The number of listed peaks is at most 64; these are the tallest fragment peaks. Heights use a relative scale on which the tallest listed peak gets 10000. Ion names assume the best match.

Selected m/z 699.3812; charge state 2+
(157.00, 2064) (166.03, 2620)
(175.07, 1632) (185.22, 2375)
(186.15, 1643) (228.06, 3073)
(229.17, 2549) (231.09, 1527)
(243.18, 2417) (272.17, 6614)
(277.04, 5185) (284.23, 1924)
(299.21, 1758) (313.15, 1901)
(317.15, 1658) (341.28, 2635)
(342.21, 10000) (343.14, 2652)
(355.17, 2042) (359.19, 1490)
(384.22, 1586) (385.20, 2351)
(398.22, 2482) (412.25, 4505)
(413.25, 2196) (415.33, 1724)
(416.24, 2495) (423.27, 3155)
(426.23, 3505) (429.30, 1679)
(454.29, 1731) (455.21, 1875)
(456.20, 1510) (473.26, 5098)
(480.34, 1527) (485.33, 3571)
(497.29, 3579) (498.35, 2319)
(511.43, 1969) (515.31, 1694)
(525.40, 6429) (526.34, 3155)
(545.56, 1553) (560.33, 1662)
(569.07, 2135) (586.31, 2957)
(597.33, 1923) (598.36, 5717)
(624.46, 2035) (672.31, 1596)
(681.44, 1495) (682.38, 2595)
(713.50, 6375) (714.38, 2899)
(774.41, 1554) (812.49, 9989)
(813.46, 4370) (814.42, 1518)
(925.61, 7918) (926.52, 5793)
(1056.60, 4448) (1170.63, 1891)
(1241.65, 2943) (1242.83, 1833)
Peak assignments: 175.07: y1 +R; 272.17: y2 +P; 485.33: y4 +NV; 598.36: y5 +I; 713.50: y6 +D; 812.49: y7 +V; 925.61: y8 +L; 1056.60: y9 +M; 1170.63: y10 +N; 1241.65: y11 +A; 228.06: b2 +(+43.01)-IA; 342.21: b3 +N; 473.26: b4 +M; 586.31: b5 +L; 455.21: b4-H2O; 714.38: y6 M+1; 813.46: y7 M+1; 926.52: y8 M+1; 1242.83: y11 M+1
Interpretation: (+43.01)-IANMLVDINVPR [85%] / anything else [15%]
Precursor mass error: -1.3 ppm; Matched intensity: 46%; Neutral mass: 1396.748 Da

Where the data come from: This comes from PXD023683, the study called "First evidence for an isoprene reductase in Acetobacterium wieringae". Recorded for this sample: organism: enrichment culture (Acetobacterium wieringae and Comamonas sp.); material: cells; medium: H2/bicarbonate minimal medium; treatment: isoprene; time: 10 days. The protein sample was treated with trypsin for digestion. The instrument in this experiment was Orbitrap Fusion Lumos; ions were fragmented by HCD. Expect fragment mass errors of up to 0.5 m/z.